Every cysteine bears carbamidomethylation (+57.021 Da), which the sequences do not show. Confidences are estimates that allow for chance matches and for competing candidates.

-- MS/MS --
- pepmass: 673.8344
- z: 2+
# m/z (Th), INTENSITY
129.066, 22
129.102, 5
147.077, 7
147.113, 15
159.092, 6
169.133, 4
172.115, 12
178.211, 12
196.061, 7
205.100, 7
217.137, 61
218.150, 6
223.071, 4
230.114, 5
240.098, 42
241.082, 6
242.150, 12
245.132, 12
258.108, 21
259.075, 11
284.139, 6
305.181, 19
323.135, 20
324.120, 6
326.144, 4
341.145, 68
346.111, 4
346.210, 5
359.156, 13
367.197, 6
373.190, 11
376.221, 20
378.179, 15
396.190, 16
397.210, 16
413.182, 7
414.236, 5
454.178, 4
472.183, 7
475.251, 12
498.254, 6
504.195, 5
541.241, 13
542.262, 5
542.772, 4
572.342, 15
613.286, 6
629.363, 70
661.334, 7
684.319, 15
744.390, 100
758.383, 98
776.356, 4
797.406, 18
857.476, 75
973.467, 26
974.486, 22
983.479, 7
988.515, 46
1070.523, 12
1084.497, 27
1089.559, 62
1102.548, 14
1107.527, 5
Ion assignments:
147.113,y1 +K
218.150,y2 +A
305.181,y3 +S
376.221,y4 +A
572.342,y6 +PV
629.363,y7 +G
744.390,y8 +D
857.476,y9 +L
988.515,y10 +M
1089.559,y11 +T
258.108,b2 +EQ
359.156,b3 +T
129.102,y1-H2O
240.098,b2-H2O
241.082,b2-NH3
341.145,b3-H2O
472.183,b4-H2O
230.114,a2
217.137,internal-ML-CO
245.132,internal-ML
Proposed sequence: EQTMLDGPVASAK, probability 0.99
Monoisotopic mass: 1345.6548 Da
Mass error: -0.4 ppm
Matched intensity: 56%
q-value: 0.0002
Order not shown by the fragments: E1-Q2, P8-V9

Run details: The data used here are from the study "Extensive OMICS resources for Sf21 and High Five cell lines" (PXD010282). Organisms in this study: Spodoptera frugiperda and Trichoplusia ni. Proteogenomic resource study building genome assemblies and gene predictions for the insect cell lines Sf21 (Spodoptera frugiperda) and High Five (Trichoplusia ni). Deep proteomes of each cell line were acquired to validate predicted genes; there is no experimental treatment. Experimental condition: strain: High Five; material: cells; extract: tryptic peptides, high pH reversed-phase prefractionated; method: MaxQuant Andromeda peak list, HCD FTMS. Digest: trypsin. Where isotope peaks gave a fragment's charge, it was converted to its singly charged m/z.